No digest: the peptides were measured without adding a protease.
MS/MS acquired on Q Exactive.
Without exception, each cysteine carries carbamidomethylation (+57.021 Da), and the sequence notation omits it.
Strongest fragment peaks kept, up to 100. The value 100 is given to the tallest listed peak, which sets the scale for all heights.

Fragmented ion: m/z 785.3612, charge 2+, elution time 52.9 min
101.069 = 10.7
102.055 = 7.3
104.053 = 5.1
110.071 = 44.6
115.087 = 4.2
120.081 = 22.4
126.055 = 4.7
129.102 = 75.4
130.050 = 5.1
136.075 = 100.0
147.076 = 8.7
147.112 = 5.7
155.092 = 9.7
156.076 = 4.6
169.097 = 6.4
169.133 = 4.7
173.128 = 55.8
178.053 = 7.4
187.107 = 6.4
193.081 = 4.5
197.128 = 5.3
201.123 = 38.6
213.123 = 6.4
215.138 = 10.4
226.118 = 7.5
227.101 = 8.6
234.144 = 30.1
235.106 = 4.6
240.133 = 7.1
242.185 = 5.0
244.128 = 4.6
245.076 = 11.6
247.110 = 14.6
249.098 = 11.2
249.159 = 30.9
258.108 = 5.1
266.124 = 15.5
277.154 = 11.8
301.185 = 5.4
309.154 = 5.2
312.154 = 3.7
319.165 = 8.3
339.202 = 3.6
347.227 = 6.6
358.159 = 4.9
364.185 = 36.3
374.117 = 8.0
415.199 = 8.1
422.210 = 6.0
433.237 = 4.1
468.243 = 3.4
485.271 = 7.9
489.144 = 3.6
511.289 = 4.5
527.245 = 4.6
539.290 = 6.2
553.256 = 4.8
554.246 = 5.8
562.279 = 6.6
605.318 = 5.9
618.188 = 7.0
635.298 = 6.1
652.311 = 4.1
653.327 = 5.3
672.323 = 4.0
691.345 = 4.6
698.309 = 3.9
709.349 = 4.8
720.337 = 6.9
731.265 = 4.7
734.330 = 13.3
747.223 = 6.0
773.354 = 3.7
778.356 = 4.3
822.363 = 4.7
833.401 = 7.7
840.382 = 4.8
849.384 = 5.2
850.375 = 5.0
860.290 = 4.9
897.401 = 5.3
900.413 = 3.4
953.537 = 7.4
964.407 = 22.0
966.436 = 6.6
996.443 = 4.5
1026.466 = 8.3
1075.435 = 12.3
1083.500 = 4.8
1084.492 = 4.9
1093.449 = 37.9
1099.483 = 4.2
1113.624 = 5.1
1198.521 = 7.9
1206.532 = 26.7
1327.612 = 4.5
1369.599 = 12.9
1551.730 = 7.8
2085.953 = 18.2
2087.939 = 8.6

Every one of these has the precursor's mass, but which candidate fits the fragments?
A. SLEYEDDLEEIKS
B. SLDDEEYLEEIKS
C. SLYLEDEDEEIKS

SLYLEDEDEEIKS, choice C. Matches among the b and y ions: 5 for A, 5 for B and 12 for C.

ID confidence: secure
Fragment annotation:
102.055 imm. E
136.075 imm. Y
173.128 a2
201.123 b2
234.144 y2
347.227 y3
358.159 internal-LED
364.185 b3
374.117 internal-EDE
489.144 internal-EDED
605.318 y5
720.337 y6
849.384 y7
850.375 b7
964.407 y8
1075.435 y9-H2O
1093.449 y9
1206.532 y10
1369.599 y11